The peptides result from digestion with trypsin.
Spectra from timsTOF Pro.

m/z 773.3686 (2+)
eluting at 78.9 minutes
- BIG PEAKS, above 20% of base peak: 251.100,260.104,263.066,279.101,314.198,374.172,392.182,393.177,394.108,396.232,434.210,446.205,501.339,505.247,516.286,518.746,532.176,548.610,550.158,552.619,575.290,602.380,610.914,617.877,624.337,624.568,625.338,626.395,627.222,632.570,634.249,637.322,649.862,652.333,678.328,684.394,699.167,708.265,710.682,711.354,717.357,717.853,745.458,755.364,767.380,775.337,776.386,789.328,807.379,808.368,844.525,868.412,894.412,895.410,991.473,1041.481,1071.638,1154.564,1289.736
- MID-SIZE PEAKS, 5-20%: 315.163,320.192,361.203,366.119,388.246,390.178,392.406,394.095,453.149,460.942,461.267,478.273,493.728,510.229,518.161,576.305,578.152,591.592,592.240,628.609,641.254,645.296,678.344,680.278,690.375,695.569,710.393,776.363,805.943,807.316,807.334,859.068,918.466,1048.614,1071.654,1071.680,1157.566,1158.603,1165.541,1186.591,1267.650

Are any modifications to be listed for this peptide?
None to report.

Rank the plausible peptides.
DYLLFSEMLMQR (confident)

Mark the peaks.
251.10 [a2], 279.10 [b2], 374.17 [b3-H2O], 392.18 [b3], 434.21 [y3], 624.34 [a5], 625.34 [y10-H2O++], 652.33 [b5], 678.34 [y5], 807.38 [y6], 868.41 [b7], 894.41 [y7], 1041.48 [y8], 1154.56 [y9], 1267.65 [y10]

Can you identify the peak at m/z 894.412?
The signal at m/z 894.412 is annotated y7: the last 7 residues (SEMLMQR), charge 1+.

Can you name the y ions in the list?
y3, y5, y6, y7, y8, y9 and y10.

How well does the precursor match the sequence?
Calculated m/z: 773.3756; error: -9.1 ppm.